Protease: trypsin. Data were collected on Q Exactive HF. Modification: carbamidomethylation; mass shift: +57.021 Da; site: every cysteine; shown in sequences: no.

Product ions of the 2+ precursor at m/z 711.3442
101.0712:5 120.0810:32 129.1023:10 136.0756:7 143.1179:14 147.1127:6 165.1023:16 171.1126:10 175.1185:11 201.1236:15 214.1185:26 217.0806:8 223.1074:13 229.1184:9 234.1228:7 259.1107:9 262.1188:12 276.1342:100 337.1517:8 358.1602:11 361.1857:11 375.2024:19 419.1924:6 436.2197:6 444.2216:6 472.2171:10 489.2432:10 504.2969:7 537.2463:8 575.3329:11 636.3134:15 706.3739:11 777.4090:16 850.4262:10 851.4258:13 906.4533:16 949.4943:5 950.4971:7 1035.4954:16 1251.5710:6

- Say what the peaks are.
  y1 = 175.12, y4 = 504.30, y5 = 575.33, y6 = 706.37, y7 = 777.41, y8 = 906.45, y9 = 1035.50, y11 = 1251.57, b2 = 171.11, a2 = 143.12

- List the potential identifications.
  GLSEEEAMAMVVR
Reliability: 99%